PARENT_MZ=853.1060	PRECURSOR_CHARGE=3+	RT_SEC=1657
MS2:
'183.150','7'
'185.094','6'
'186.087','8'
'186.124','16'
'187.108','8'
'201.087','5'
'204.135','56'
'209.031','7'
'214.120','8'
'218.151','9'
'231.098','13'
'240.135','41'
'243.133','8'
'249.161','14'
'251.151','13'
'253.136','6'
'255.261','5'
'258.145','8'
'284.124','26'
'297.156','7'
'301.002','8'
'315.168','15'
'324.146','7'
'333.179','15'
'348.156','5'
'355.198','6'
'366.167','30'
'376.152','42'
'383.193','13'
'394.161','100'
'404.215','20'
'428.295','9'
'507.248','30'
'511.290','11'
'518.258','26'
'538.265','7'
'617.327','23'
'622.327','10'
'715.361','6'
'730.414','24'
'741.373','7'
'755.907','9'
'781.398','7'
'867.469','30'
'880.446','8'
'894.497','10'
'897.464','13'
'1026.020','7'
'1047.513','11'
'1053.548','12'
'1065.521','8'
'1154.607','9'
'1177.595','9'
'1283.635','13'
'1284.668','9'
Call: (+27.99)-TTYLEKPADVKETWHLVNAEGK, very likely
Modified residues: formylation on the N-terminus
Mass error: +4.0 ppm
Matched intensity: 81%
Bond coverage: 15 of 21
Source protein: Large ribosomal subunit protein uL13 (rplM, A0A0K2GC42)
Species: Nitrospira moscoviensis
What each peak is: {"b3+": 394.161, "y2+": 204.135, "b3-H2O+": 376.152, "internal EK-H2O": 240.135, "a3+": 366.167, "y8+": 867.469, "b4+": 507.248, "internal PAD": 284.124, "y5+": 518.258, "y7+": 730.414, "y6+": 617.327, "y4+": 404.215, "y2-H2O+": 186.124, "y3-H2O+": 315.168, "y3+": 333.179, "y11+": 1283.635, "y16++": 897.464, "internal PADV": 383.193, "internal HL": 251.151, "b2+": 231.098, "y9+": 1053.548, "b9+": 1047.513, "internal PADVK": 511.290, "b20++": 1177.595, "y13++": 755.907, "y10+": 1154.607, "internal EK": 258.145, "internal VN": 214.120, "y2-NH3+": 187.108, "internal LE": 243.133, "internal NA": 186.087, "internal WH": 324.146, "internal EKP": 355.198, "internal AE": 201.087}

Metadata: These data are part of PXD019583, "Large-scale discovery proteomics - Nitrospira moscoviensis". Source species: Nitrospira moscoviensis. Sample details: strain: M-1; genome: NZ_CP011801.1; material: cells; medium: NOB mineral salts medium with nitrite; setting: membrane bioreactor, steady state; extract: membrane protein fraction (DDM solubilised). Proteins were cut into peptides with trypsin. Spectrometer: Q Exactive.